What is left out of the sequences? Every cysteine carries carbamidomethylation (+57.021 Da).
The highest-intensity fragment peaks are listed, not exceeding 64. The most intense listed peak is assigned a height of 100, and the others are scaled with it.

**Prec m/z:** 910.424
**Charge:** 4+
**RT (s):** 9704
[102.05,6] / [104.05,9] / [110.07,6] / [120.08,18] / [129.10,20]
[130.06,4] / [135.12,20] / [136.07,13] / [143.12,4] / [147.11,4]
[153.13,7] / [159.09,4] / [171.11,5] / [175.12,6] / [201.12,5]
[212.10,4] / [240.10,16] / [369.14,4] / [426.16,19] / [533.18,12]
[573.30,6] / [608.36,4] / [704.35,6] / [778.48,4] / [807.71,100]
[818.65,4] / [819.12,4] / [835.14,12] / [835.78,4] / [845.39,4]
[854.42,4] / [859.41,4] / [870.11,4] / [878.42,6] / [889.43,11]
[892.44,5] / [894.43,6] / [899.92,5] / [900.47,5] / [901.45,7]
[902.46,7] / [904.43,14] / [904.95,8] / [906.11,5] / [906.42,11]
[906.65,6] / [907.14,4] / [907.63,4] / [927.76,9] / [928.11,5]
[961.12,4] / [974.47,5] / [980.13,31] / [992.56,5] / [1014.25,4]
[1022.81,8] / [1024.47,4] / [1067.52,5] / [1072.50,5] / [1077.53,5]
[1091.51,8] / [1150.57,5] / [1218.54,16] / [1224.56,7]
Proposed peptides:
  [-17.0265]-QQEGFKGTFPDAREQEIRMGQMAMGGAMGINNR (confidence 90%)
Explained intensity: 53%; Bond coverage: 14 of 32; Species: Homo sapiens; Observed mass: 3637.667 Da
Labelled peaks:
- 807.71: y22^3+
- 980.13: y27^3+
- 426.16: b4
- 120.08: Imm-F
- 240.10: b2
- 1218.54: b11
- 904.43: y17^2+
- 889.43: y9
- 104.05: Imm-M
- 1091.51: y11
- 1022.81: b28^3+
- 102.05: Imm-E
- 175.12: y1
- 704.35: y6
- 573.30: y5
- 878.42: y24^3+
- 171.11: internal GI
- 1024.47: y19-NH3^2+
- 369.14: b3
- 212.10: a2
- 143.12: internal GI-CO
- 961.12: y26^3+
- 859.41: b8

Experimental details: Biological source: Homo sapiens. The sample was digested using trypsin. The data were collected using HCD fragmentation.